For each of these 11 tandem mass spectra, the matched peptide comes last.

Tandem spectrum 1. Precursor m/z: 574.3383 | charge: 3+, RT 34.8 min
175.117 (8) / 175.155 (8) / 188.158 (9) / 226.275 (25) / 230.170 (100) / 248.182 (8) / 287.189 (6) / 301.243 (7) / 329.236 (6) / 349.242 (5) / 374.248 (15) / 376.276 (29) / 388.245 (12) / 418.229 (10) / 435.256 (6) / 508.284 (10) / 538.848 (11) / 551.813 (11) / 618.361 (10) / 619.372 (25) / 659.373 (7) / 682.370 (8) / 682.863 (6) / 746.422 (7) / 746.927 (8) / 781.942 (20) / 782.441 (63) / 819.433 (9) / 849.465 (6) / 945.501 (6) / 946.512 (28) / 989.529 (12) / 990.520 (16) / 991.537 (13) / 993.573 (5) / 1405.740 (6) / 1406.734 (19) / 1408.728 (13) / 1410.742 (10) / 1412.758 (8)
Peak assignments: y1 +K[TMT6plex] = 376.276 | y3 +GW = 619.372 | y5 +TE = 849.465 | y6 +P = 946.512 | b1 +[TMT6plex]-G = 287.189 | b2 +M = 418.229 | b3++ +K[TMT6plex] = 388.245 | b6++ +PTE = 551.813 | cleaved tag = 230.170
Peptide: [TMT6plex]-GMK[TMT6plex]PTEGWK[TMT6plex]
Conf.: near certain, 99%
Modified residues: a TMT 6/10/11-plex tag on the N-terminus, a TMT 6/10/11-plex tag on K3 and a TMT 6/10/11-plex tag on K9; Calculated mass: 1719.9950 Da; Precursor mass error: -1.1 ppm; Explained intensity: 38%; Protein match: Phostensin (PPP1R18, Q6NYC8); Position in protein: 325-333

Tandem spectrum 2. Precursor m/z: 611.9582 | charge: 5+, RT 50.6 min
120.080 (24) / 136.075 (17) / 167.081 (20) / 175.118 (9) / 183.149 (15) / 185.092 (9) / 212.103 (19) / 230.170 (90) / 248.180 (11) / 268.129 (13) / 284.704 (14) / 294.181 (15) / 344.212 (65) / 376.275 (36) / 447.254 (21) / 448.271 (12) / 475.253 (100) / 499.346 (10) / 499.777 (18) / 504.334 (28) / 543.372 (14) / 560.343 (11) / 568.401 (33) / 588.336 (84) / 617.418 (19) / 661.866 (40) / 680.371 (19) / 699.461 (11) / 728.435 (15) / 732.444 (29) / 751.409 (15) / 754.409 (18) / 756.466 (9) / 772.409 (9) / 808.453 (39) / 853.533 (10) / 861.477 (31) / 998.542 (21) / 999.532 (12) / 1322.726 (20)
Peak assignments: y1 +K[TMT6plex] = 376.275 | y2 +Q = 504.334 | y3 +I = 617.418 | y4 +D = 732.444 | y6 +HE = 998.542 | y6++ = 499.777 | y9 +PNL = 1322.726 | y9++ = 661.866 | y12++ +PPV = 808.453 | y15+++ +PLK[TMT6plex] = 728.435 | b1 +[TMT6plex]-N = 344.212 | b2 +M = 475.253 | b3 +L = 588.336 | y11-NH3++ = 751.409 | b5-H2O = 754.409 | a2 = 447.254 | a3 = 560.343 | PS-H2O internal = 167.081 | PS internal = 185.092 | PN internal = 212.103 | PPV internal = 294.181 | PLK[TMT6plex] internal = 568.401 | PSTPLK[TMT6plex] internal = 853.533 | cleaved tag = 230.170
Peptide: [TMT6plex]-NMLPSTPLK[TMT6plex]PPVPNLHEDIQK[TMT6plex]
Conf.: near certain, 99%
Modified residues: a TMT 6/10/11-plex tag on the N-terminus, a TMT 6/10/11-plex tag on K9 and a TMT 6/10/11-plex tag on K21; Calculated mass: 3054.7508 Da; Precursor mass error: +1.2 ppm; Explained intensity: 77%; Protein match: Protein transport protein Sec24A (SEC24A, O95486); Position in protein: 358-378

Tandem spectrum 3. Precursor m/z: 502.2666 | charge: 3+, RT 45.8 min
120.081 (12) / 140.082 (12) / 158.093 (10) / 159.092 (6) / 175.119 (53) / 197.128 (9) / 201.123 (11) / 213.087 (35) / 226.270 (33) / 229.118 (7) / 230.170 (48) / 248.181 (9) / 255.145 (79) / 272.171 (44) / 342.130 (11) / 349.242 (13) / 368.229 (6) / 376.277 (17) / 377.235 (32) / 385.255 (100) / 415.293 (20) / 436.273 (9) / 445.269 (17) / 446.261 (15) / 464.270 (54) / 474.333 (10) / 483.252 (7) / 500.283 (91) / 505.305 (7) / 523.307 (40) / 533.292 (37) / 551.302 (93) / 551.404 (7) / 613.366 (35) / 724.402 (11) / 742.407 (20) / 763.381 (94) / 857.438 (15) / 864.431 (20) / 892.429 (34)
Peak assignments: y1 +R = 175.119 | y2 +P = 272.171 | y3 +L = 385.255 | y4 +D = 500.283 | y5 +I = 613.366 | y6 +E = 742.407 | y7 +D = 857.438 | b1 +[TMT6plex]-F = 377.235 | b2 +S = 464.270 | b3 +S = 551.302 | b5 +PD = 763.381 | b6 +E = 892.429 | y1-NH3 = 158.093 | y2-NH3 = 255.145 | y3-NH3 = 368.229 | y4-NH3 = 483.252 | y6-H2O = 724.402 | b2-H2O = 446.261 | b3-H2O = 533.292 | a1 = 349.242 | a2 = 436.273 | a3 = 523.307 | a6 = 864.431 | ID-CO internal = 201.123 | PD internal = 213.087 | ID internal = 229.118 | PDE internal = 342.130 | F immonium = 120.081 | cleaved tag = 230.170
Peptide: [TMT6plex]-FSSPDEIDLPR
Conf.: near certain, 99%
Modified residues: a TMT 6/10/11-plex tag on the N-terminus; Calculated mass: 1503.7772 Da; Precursor mass error: +0.5 ppm; Explained intensity: 88%; Protein match: Transport and Golgi organization protein 1 homolog (MIA3, Q5JRA6); Position in protein: 632-642

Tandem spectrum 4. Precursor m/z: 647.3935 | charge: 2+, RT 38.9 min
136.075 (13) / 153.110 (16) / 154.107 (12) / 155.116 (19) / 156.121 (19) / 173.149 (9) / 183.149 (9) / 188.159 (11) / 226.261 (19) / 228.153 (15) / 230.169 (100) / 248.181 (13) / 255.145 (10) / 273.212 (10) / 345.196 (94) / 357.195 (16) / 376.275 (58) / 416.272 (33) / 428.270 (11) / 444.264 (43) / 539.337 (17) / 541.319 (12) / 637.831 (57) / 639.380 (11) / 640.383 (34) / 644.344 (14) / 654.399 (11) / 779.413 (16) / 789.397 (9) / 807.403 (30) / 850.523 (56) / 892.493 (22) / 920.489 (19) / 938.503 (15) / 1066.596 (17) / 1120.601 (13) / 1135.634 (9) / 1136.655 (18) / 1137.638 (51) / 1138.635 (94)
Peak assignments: y1 +K[TMT6plex] = 376.275 | y2 +Y = 539.337 | y3 +T = 640.383 | y5 +PI = 850.523 | b1 +[TMT6plex]-D = 345.196 | b2 +V = 444.264 | b3 +P = 541.319 | b4 +I = 654.399 | a2 = 416.272 | Y immonium = 136.075 | cleaved tag = 230.169
Peptide: [TMT6plex]-DVPITYK[TMT6plex]
Conf.: near certain, 99%
Modified residues: a TMT 6/10/11-plex tag on the N-terminus and a TMT 6/10/11-plex tag on K7; Calculated mass: 1292.7746 Da; Precursor mass error: -1.6 ppm; Explained intensity: 45%; Protein match: DNA-directed RNA polymerase III subunit RPC2 (POLR3B, Q9NW08); Position in protein: 853-859

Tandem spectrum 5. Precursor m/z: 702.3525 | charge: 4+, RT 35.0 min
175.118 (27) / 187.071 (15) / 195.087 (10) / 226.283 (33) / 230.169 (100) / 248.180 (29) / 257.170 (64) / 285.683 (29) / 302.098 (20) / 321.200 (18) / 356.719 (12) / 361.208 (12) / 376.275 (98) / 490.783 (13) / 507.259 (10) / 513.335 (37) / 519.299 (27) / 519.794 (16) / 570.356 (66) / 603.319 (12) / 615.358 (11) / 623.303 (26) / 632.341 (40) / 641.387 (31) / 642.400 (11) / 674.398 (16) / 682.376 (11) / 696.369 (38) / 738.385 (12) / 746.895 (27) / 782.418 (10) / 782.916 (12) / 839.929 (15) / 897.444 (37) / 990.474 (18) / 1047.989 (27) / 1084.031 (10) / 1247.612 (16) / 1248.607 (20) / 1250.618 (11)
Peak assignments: y1 +K[TMT6plex] = 376.275 | y2 +H = 513.335 | y2++ = 257.170 | y3 +G = 570.356 | y3++ = 285.683 | y4 +A = 641.387 | y4++ = 321.200 | y5++ +A = 356.719 | y8++ +ADD = 507.259 | b1 +[TMT6plex]-M = 361.208 | b3 +FD = 623.303 | b4++ +K[TMT6plex] = 490.783 | b5++ +G = 519.299 | b7++ +PE = 632.341 | b8++ +Q = 696.369 | b9++ +T = 746.895 | b10++ +A = 782.418 | b11++ +D = 839.929 | b12++ +D = 897.444 | b14++ +AD = 990.474 | b15++ +D = 1047.989 | y17-NH3++ = 1084.031 | b9-NH3++ = 738.385 | AD internal = 187.071 | GH internal = 195.087 | ADD internal = 302.098 | cleaved tag = 230.169 | b10++ isotope = 782.916
Peptide: [TMT6plex]-MFDK[TMT6plex]GPEQTADDADDAAGHK[TMT6plex]
Conf.: near certain, 99%
Modified residues: a TMT 6/10/11-plex tag on the N-terminus, a TMT 6/10/11-plex tag on K4 and a TMT 6/10/11-plex tag on K20; Calculated mass: 2805.3848 Da; Precursor mass error: -1.4 ppm; Explained intensity: 80%; Protein match: Regulatory-associated protein of mTOR (RPTOR, Q8N122); Position in protein: 929-948

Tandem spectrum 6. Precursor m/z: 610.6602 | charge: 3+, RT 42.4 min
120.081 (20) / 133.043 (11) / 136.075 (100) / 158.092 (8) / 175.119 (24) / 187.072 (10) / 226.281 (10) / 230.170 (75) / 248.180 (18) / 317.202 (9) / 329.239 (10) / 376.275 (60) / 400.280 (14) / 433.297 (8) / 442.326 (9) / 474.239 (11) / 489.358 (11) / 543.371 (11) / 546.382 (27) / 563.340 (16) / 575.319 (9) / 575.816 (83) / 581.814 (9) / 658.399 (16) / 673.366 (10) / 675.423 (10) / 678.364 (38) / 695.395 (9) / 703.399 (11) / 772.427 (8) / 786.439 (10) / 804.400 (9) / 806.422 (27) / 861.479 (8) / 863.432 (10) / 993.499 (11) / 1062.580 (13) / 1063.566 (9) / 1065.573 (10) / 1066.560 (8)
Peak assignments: y1 +K[TMT6plex] = 376.275 | y2 +L = 489.358 | y3 +G = 546.382 | y4 +E = 675.423 | y6 +GE = 861.479 | b2 +[TMT6plex]-GL = 400.280 | b3 +Y = 563.340 | b4 +D = 678.364 | b5 +Q = 806.422 | y4-NH3 = 658.399 | GE internal = 187.072 | Y immonium = 136.075 | cleaved tag = 230.170
Peptide: [TMT6plex]-GLYDQYGEEGLK[TMT6plex]
Conf.: near certain, 99%
Modified residues: a TMT 6/10/11-plex tag on the N-terminus and a TMT 6/10/11-plex tag on K12; Calculated mass: 1828.9613 Da; Precursor mass error: -1.4 ppm; Explained intensity: 53%; Protein match: DnaJ homolog subfamily B member 5 (DNAJB5, O75953); Position in protein: 62-73

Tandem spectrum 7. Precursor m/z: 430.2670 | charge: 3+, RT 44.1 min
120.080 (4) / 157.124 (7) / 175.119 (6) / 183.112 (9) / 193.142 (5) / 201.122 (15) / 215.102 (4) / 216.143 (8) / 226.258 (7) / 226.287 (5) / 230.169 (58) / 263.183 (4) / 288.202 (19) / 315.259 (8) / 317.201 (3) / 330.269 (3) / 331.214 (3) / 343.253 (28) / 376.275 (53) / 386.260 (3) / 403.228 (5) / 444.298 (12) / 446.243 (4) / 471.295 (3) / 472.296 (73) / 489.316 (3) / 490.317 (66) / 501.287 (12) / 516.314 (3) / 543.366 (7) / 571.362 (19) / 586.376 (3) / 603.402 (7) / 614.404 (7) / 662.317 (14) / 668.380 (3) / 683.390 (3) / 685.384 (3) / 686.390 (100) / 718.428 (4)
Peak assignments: y1 +K[TMT6plex] = 376.275 | y2 +N = 490.317 | y3 +L = 603.402 | y4 +D = 718.428 | b1 +[TMT6plex]-L = 343.253 | b2 +E = 472.296 | b3 +V = 571.362 | b4 +D = 686.390 | y3-NH3 = 586.376 | b4-H2O = 668.380 | a1 = 315.259 | a2 = 444.298 | a3 = 543.366 | VD internal = 215.102 | cleaved tag = 230.169
Peptide: [TMT6plex]-LEVDLNK[TMT6plex]
Conf.: near certain, 99%
Modified residues: a TMT 6/10/11-plex tag on the N-terminus and a TMT 6/10/11-plex tag on K7; Calculated mass: 1287.7804 Da; Precursor mass error: -1.0 ppm; Explained intensity: 74%; Protein match: Golgin subfamily A member 4 (GOLGA4, Q13439); Position in protein: 1139-1145

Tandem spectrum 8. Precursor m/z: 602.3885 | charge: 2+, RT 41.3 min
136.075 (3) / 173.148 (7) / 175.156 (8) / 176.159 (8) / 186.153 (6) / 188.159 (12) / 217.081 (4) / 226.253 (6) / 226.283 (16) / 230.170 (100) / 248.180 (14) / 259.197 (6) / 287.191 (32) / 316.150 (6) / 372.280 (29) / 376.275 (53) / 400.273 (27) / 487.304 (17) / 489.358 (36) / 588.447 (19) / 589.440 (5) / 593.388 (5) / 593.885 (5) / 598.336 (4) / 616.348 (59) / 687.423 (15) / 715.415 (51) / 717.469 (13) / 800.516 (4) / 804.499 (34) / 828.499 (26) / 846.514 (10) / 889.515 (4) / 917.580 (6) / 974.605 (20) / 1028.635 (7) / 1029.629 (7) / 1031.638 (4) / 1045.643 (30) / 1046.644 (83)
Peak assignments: y1 +K[TMT6plex] = 376.275 | y2 +L = 489.358 | y4 +EV = 717.469 | y5 +S = 804.499 | y6 +I = 917.580 | b1 +[TMT6plex]-G = 287.191 | b2 +I = 400.273 | b3 +S = 487.304 | b4 +E = 616.348 | b5 +V = 715.415 | b6 +L = 828.499 | b4-H2O = 598.336 | a1 = 259.197 | a2 = 372.280 | a5 = 687.423 | prec-H2O++ = 593.388 | SE internal = 217.081 | SEV internal = 316.150 | cleaved tag = 230.170 | prec-H2O++ isotope = 593.885
Peptide: [TMT6plex]-GISEVLK[TMT6plex]
Conf.: near certain, 98%
Modified residues: a TMT 6/10/11-plex tag on the N-terminus and a TMT 6/10/11-plex tag on K7; Calculated mass: 1202.7640 Da; Precursor mass error: -1.3 ppm; Explained intensity: 66%; Protein match: DNA ligase 1 (LIG1, P18858); Position in protein: 550-556

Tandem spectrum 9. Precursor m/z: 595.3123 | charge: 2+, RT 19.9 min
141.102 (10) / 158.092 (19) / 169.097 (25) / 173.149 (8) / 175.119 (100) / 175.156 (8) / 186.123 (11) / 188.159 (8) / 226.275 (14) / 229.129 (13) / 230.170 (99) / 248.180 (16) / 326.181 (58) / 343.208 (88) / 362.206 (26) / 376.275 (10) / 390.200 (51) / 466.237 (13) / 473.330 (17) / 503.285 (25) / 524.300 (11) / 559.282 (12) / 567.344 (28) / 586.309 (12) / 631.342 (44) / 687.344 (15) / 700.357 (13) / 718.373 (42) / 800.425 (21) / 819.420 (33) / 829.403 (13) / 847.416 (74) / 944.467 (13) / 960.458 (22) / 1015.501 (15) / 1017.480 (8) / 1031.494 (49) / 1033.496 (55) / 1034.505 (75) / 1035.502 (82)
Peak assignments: y1 +R = 175.119 | y3 +PA = 343.208 | y5 +SE = 559.282 | y6 +Q = 687.344 | y7 +L = 800.425 | b1 +[TMT6plex]-C[Carbamidomethyl] = 390.200 | b2 +L = 503.285 | b3 +Q = 631.342 | b4 +S = 718.373 | b5 +E = 847.416 | b6 +P = 944.467 | b7 +A = 1015.501 | y1-NH3 = 158.092 | y2-NH3 = 229.129 | y3-NH3 = 326.181 | b4-H2O = 700.357 | b5-H2O = 829.403 | a1 = 362.206 | a5 = 819.420 | prec-H2O++ = 586.309 | PA-CO internal = 141.102 | PA internal = 169.097 | cleaved tag = 230.170
Peptide: [TMT6plex]-C[Carbamidomethyl]LQSEPAR
Conf.: near certain, 99%
Modified residues: a TMT 6/10/11-plex tag on the N-terminus and carbamidomethylation on C1; Calculated mass: 1188.6124 Da; Precursor mass error: -2.0 ppm; Explained intensity: 65%; Protein match: Nuclear receptor-binding protein (NRBP1, Q9UHY1); Position in protein: 307-314

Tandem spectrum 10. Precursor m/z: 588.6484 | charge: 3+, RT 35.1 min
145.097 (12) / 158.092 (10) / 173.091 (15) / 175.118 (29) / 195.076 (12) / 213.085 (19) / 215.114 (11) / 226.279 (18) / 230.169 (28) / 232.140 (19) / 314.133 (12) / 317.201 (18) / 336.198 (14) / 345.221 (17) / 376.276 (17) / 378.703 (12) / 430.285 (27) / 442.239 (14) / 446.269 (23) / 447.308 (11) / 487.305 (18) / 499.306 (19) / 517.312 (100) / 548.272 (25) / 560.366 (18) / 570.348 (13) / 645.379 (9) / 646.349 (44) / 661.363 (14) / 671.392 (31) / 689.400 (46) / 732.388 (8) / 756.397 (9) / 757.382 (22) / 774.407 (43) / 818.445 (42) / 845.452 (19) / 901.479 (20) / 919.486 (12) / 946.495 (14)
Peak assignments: y1 +R = 175.118 | y2 +G = 232.140 | y3 +L = 345.221 | y4 +T = 446.269 | y6 +EA = 646.349 | y7 +Q = 774.407 | y8 +A = 845.452 | y9 +T = 946.495 | b1 +[TMT6plex]-S = 317.201 | b2 +I = 430.285 | b3 +S = 517.312 | b5 +AT = 689.400 | b6 +E = 818.445 | b7 +T = 919.486 | y1-NH3 = 158.092 | y2-NH3 = 215.114 | y7-H2O = 756.397 | y7-NH3 = 757.382 | y7-H2O++ = 378.703 | b3-H2O = 499.306 | b4-H2O = 570.348 | b5-H2O = 671.392 | b7-H2O = 901.479 | AT-CO internal = 145.097 | AT internal = 173.091 | cleaved tag = 230.169
Peptide: [TMT6plex]-SISATETAQEATLGR
Conf.: near certain, 99%
Modified residues: a TMT 6/10/11-plex tag on the N-terminus; Calculated mass: 1762.9264 Da; Precursor mass error: -1.7 ppm; Explained intensity: 76%; Protein match: Telomerase protein component 1 (TEP1, Q99973); Position in protein: 177-191

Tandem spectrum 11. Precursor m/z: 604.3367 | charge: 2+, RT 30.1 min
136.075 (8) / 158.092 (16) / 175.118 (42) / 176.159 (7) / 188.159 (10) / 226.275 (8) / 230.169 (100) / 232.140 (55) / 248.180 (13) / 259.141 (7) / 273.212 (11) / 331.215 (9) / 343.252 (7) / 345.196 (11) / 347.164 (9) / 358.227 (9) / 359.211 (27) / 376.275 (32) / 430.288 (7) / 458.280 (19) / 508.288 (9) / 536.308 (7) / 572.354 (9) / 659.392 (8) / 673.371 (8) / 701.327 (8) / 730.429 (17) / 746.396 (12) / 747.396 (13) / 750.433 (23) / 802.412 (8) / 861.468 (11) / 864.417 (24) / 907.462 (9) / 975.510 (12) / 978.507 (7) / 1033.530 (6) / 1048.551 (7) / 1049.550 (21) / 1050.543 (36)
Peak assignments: y1 +R = 175.118 | y9 = 907.462 | b2 +[TMT6plex]-AG = 358.227 | b4 +IT = 572.354 | b5 +S = 659.392 | b6 +A = 730.429 | b7 +M = 861.468 | y1-NH3 = 158.092 | y2-NH3 = 259.141 | a1 = 273.212 | cleaved tag = 230.169
Peptide: [TMT6plex]-AGITSAMATR
Conf.: near certain, 99%
Modified residues: a TMT 6/10/11-plex tag on the N-terminus; Calculated mass: 1206.6593 Da; Precursor mass error: -0.4 ppm; Explained intensity: 36%; Protein match: Protein unc-13 homolog B (UNC13B, O14795); Position in protein: 439-448

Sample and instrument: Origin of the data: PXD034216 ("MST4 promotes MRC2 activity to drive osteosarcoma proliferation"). The biological source of the sample is Homo sapiens. Sample conditions: strain: SaOS-2; material: osteosarcoma cells; tmt mix: MST4 overexpression and empty vector control, three replicates each. Digested with trypsin. Instrument: Orbitrap Fusion, HCD.